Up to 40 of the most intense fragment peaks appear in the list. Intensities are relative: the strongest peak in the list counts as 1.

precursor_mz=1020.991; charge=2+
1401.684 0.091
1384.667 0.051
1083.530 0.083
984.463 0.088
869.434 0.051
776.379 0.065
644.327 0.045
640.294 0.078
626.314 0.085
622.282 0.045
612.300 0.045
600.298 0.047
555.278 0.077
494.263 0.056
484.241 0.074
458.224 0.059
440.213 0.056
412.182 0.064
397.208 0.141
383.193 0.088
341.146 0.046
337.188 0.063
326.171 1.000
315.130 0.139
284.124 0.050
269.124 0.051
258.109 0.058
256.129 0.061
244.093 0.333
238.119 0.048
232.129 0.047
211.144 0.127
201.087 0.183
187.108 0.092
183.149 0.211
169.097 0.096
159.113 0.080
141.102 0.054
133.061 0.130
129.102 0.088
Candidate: GGEAPLDPASVEAAKDDVSVN (90%)
Mods: none; Molecular formula: C85H137N23O35; Calculated monoisotopic mass: 2039.9647 Da; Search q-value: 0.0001; Protein: D-lactate dehydratase (AA0117_g10243, A0A177DJG2); Location: 50-70; Neutral mass: 2039.967 Da; Cleavage: one end was not made by the enzyme; Stretches of unproven order: G1-E3, L6-D7, P8-A14, K15-S19
Peak assignments: 133.06 = y1 +N | 232.13 = y2 +V | 776.38 = y7 | 1401.68 = y14 | 244.09 = b3 +GGE | 315.13 = b4 +A | 412.18 = b5 +P | 640.29 = b7 +LD | 1384.67 = y14-NH3 | 622.28 = b7-H2O | 612.30 = a7 | 238.12 = internal PAS-H2O | 256.13 = internal PAS | 258.11 = internal GEA | 284.12 = internal DPA | 326.17 = internal PLD | 397.21 = internal APLD | 458.22 = internal KDDV | 484.24 = internal PASVE | 494.26 = internal PLDPA | 555.28 = internal PASVEA

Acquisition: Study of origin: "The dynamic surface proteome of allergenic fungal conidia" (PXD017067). Conditions of this sample: organism: Alternaria alternata; material: resting conidia. Digestion enzyme: trypsin. Recorded on Q Exactive.